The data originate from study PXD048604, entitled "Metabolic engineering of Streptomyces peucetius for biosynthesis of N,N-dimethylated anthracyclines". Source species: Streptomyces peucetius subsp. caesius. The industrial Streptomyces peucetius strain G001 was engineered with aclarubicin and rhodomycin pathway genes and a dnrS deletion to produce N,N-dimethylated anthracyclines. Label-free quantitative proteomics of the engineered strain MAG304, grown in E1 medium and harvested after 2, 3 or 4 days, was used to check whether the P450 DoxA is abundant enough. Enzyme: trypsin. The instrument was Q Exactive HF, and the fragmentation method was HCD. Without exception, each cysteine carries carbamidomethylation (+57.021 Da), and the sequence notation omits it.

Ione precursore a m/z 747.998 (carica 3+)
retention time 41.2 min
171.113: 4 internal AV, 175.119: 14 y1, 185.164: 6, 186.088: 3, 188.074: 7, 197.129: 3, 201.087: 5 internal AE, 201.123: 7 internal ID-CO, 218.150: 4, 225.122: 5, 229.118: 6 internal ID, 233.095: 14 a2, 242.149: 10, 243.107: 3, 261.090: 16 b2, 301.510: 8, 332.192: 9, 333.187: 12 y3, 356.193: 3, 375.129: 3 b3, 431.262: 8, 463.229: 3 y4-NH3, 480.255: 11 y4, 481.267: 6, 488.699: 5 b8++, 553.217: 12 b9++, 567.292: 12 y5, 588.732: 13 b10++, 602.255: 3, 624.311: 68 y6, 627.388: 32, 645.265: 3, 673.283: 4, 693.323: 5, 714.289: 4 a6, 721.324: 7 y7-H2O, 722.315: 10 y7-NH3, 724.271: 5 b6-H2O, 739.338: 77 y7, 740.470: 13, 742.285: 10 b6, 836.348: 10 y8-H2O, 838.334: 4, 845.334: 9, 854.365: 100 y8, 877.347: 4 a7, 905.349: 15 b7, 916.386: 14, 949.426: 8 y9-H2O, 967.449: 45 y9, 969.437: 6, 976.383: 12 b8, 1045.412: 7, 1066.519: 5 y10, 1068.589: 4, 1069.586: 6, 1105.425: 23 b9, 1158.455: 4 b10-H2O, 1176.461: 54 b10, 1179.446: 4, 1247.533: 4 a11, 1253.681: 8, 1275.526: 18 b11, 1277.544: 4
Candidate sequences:
* MENETHYAEAVIDN[+0.9840]GSFGTR: secure, 99%
Modified residues: deamidation on N14
Intensity explained: 75%
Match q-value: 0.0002
Residues whose order the peaks leave open: M1-E2, E4-H6, G18-T19